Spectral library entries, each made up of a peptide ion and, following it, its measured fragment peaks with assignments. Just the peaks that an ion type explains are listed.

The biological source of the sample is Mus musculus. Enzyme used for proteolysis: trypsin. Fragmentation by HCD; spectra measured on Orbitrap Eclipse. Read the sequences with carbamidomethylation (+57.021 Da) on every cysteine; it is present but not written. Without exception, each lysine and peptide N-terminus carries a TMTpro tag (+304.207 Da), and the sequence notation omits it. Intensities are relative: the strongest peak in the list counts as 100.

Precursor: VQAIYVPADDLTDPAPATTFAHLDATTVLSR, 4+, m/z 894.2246
136.076   37% [Imm-Y],
141.102   13% [int PA-CO],
169.097   17% [int PA],
270.145   7% [int PAT],
284.124   23% [int PAD],
302.099   7% [int ADD],
305.214   6% [whole tag],
376.288   6% [a1],
399.151   50% [int PADD],
404.283   23% [b1],
512.236   7% [int PADDL],
532.342   39% [b2],
575.384   8% [a3],
603.379   100% [b3],
676.399   6% [y6],
688.469   8% [a4],
716.463   94% [b4],
747.437   31% [y7],
850.952   27% [y16(2+)],
851.531   8% [a5],
862.463   18% [y8],
879.526   60% [b5],
934.998   9% [y18(2+)],
935.499   12% [y18(2+) iso1],
975.547   25% [y9],
978.594   25% [b6],
1112.606   30% [y10],
1183.644   23% [y11],
1330.712   14% [y12],
1431.759   11% [y13],
1532.809   8% [y14],
1700.899   33% [y16],
1868.989   18% [y18]
Chance of being right: 0.99

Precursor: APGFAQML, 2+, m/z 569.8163
120.081   41% [Imm-F],
200.103   15% [int AQ],
263.142   13% [y2],
305.215   6% [whole tag],
348.257   8% [a1],
373.189   8% [y3-H2O],
376.252   61% [b1],
501.246   10% [int PGFAQ],
530.326   80% [b3],
649.400   20% [a4],
677.395   100% [b4],
720.435   7% [a5],
748.432   42% [b5],
848.493   6% [a6],
876.490   21% [b6]
Chance of being right: 0.98

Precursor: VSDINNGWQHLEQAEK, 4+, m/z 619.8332
110.071   9% [Imm-H],
159.091   10% [Imm-W],
281.680   7% [y2-H2O(2+)],
305.214   11% [whole tag],
404.283   15% [b1],
451.320   92% [y1],
491.315   9% [b2],
562.352   7% [y2-H2O],
579.826   7% [y7(2+)],
580.363   29% [y2],
606.342   100% [b3],
651.400   22% [y3],
719.426   22% [b4],
719.856   7% [b10-NH3(2+)],
728.370   7% [b10(2+)],
765.406   7% [y10(2+)],
779.458   7% [y4],
833.469   13% [b5],
840.919   11% [b12-NH3(2+)],
849.438   12% [b12(2+)],
908.500   12% [y5],
1004.537   7% [b7],
1021.584   7% [y6]
Chance of being right: 0.99